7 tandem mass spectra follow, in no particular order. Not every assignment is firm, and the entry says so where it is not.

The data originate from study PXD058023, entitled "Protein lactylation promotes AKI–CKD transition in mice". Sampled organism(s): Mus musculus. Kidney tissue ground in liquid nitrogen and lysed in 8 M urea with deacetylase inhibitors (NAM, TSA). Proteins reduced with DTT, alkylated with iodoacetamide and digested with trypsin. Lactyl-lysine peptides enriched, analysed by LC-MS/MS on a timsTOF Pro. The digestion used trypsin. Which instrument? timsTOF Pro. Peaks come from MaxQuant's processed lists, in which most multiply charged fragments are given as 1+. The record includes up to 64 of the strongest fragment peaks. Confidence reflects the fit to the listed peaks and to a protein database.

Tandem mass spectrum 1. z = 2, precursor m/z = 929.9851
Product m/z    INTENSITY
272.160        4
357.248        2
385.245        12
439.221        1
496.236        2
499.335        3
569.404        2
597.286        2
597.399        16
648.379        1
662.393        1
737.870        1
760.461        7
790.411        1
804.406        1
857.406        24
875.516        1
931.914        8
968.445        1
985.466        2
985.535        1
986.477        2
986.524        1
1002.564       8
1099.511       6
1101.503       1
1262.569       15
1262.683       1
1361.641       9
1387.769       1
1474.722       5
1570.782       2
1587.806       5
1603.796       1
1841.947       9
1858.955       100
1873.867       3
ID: GK(+86.04)IIVYNQPYTGYEK
Confidence: high
Precursor mass error: +2.4 ppm
Share of listed intensity explained: 88%
Species: Mus musculus
Matched peaks:
precursor: 1858.955
y(7): 857.406
b(5): 597.399
y(10): 1262.569
b(3): 385.245
y(11): 1361.641
b(8): 1002.564
b(6): 760.461
y(9): 1099.511
y(12): 1474.722
y(13): 1587.806
b(2): 272.160
a(5): 569.404
y(8) 13C: 986.477
y(4): 496.236
y(13)-NH3: 1570.782
y(5): 597.286
y(8): 985.466
a(3): 357.248
b(8)-NH3: 985.535
b(10): 1262.683
y(12)++: 737.870
y(3): 439.221
y(8)-NH3: 968.445

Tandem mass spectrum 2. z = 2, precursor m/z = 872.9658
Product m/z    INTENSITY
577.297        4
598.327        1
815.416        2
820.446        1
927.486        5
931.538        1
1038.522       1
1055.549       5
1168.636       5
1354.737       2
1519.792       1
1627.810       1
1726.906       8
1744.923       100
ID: NLYK(+58.01)IQLTDHTNVK
Confidence: low
Matched peaks:
precursor: 1744.923
y(10): 1168.636
y(9): 1055.549
y(8): 927.486
b(4): 577.297
y(11): 1354.737
y(9)-NH3: 1038.522
b(7): 931.538
y(5): 598.327

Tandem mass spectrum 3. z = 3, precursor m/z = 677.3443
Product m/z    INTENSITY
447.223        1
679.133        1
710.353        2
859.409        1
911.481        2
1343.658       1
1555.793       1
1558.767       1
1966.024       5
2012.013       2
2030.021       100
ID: M(+15.99)IK(+86.04)HALDFIQHFNEGK
Confidence: very low
Matched peaks:
precursor: 2030.021
b(7): 911.481
b(11)-NH3++: 710.353
y(4): 447.223
y(13): 1555.793
y(7): 859.409

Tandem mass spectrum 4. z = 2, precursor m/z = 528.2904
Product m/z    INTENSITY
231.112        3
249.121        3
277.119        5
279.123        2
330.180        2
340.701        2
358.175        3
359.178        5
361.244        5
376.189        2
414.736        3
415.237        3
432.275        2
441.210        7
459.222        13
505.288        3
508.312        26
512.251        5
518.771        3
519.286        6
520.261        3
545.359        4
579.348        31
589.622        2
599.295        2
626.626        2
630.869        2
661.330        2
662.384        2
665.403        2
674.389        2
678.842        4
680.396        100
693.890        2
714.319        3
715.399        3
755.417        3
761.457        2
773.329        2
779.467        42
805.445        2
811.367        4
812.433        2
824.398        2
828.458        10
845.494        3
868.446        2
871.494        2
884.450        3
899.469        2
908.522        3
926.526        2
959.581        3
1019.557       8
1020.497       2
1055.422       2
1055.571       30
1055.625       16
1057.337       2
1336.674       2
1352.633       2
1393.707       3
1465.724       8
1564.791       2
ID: EFVTAFK(+86.04)K
Confidence: high
Precursor mass error: -3.5 ppm
Share of listed intensity explained: 64%
Species: Mus musculus
Matched peaks:
y(5): 680.396
y(6): 779.467
y(4): 579.348
precursor: 1055.571
y(3): 508.312
b(4)-H2O: 459.222
precursor-H2O++: 519.286
y(2): 361.244
b(2): 277.119
a(2): 249.121
b(3)-H2O: 358.175
y(7)-H2O: 908.522
y(6)-H2O: 761.457
y(5)++: 340.701
y(7): 926.526
y(5)-H2O: 662.384
b(3): 376.189

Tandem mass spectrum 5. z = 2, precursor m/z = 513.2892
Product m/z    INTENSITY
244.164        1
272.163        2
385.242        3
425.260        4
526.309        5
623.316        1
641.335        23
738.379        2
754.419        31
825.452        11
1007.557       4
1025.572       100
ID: GK(+86.04)LSEHLR
Confidence: high
Precursor mass error: -2.6 ppm
Share of listed intensity explained: 89%
Species: Mus musculus
Matched peaks:
precursor: 1025.572
y(6): 754.419
y(5): 641.335
y(3): 425.260
b(3): 385.242
b(6): 738.379
b(2): 272.163
a(2): 244.164
y(5)-H2O: 623.316

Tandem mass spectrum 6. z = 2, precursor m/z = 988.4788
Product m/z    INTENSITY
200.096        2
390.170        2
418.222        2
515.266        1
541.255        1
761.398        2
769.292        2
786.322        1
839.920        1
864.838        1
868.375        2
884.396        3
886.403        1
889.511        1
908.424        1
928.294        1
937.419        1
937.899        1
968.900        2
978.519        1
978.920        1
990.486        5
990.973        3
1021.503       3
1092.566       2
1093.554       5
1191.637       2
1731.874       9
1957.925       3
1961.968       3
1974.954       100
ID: DEPDTNLVALM(+15.99)K(+86.04)EDGVK
Confidence: low
Matched peaks:
y(15): 1731.874
b(8): 884.396
y(8): 1021.503
y(6): 761.398
y(9): 1092.566
y(10): 1191.637
y(4): 418.222
b(9)-H2O: 937.419
y(7): 908.424

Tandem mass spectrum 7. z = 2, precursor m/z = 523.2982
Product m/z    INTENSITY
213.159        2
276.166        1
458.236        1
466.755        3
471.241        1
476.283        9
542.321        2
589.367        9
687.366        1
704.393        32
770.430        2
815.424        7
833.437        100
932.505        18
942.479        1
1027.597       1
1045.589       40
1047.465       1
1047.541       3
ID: LVEDLK(+72.02)TR
Confidence: high
Precursor mass error: +0.3 ppm
Share of listed intensity explained: 95%
Matched peaks:
y(6): 833.437
precursor: 1045.589
y(5): 704.393
y(7): 932.505
y(3): 476.283
y(4): 589.367
y(6)-H2O: 815.424
y(7)++: 466.755
b(6): 770.430
b(2): 213.159
y(2): 276.166
y(5)-NH3: 687.366